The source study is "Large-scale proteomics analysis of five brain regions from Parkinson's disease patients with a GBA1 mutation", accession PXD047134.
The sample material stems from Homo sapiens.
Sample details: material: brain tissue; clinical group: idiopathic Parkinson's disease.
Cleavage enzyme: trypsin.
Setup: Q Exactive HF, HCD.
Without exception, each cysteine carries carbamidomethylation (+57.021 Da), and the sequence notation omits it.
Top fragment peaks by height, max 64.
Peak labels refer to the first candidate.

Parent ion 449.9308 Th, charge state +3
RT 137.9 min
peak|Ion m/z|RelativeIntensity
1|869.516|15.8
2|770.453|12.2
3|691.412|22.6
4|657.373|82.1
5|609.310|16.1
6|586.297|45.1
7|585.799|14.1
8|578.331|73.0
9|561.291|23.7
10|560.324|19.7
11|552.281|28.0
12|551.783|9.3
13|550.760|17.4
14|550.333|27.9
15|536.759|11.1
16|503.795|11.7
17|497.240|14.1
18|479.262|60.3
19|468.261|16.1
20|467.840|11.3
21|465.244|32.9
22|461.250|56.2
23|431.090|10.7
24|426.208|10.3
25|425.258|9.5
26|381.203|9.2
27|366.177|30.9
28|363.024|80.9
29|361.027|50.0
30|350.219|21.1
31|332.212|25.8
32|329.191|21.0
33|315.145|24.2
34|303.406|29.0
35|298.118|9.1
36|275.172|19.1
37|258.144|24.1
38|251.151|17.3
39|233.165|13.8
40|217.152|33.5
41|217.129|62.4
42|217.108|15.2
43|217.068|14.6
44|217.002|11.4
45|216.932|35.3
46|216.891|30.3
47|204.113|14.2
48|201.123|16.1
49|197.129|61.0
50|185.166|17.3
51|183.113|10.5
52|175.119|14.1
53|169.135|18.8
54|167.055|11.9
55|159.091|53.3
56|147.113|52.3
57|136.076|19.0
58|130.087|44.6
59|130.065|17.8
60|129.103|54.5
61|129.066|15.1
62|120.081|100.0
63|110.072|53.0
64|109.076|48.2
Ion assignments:
147.113,y1
275.172,y2
461.250,y3
560.324,y4
657.373,y5
329.191,y5++
770.453,y6
869.516,y7
503.795,y8++
479.262,b4
578.331,b5
691.412,b6
129.103,y1-H2O
130.087,y1-NH3
258.144,y2-NH3
201.123,a2
550.333,a5
350.219,int(LHV)
366.177,int(DLH)
465.244,int(DLHV)
110.072,H immonium
159.091,W immonium
Proposed peptide: LDLHVIPVWQK
Confidence: very high, 99%
Modifications: none | Formula: C65H102N16O15 | Monoisotopic mass: 1346.7711 Da | Cleavages seen: 8 of 10 | Measured neutral mass: 1346.771 Da | Residues whose order the peaks leave open: L1-L3